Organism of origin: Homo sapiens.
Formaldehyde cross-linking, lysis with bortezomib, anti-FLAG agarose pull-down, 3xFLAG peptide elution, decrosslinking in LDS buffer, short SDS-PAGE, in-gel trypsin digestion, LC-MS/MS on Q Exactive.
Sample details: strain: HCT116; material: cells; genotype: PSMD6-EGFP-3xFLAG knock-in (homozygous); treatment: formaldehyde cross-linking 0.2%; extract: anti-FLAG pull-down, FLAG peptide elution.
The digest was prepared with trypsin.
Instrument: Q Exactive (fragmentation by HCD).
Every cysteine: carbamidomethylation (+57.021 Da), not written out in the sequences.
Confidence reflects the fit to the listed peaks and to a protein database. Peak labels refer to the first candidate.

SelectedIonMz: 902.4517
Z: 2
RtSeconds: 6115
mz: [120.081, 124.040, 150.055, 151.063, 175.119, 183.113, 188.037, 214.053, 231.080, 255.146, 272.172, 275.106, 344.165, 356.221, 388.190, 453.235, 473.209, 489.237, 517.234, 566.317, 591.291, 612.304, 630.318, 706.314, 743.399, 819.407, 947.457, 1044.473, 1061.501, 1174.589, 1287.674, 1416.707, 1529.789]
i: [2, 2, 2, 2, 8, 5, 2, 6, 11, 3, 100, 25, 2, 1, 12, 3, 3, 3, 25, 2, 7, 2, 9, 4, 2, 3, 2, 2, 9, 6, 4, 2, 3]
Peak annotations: imm(F) = 120.081; y1+ = 175.119; y2-NH3+ = 255.146; y2+ = 272.172; b2+ = 275.106; internal-LEL = 356.221; b3+ = 388.190; a4+ = 489.237; b4+ = 517.234; y5+ = 591.291; b5-H2O+ = 612.304; b5+ = 630.318; y6+ = 706.314; b6+ = 743.399; y7+ = 819.407; y8+ = 947.457; y9-NH3+ = 1044.473; y9+ = 1061.501; y10+ = 1174.589; y11+ = 1287.674; y12+ = 1416.707; y13+ = 1529.789
Proposed peptide: [Acetyl]-TMLELINQLDGFDPR 85%; or something else 15%
Formula: C79H126N20O26S; Precursor error: +0.9 ppm; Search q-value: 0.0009; Precursor neutral mass: 1802.889 Da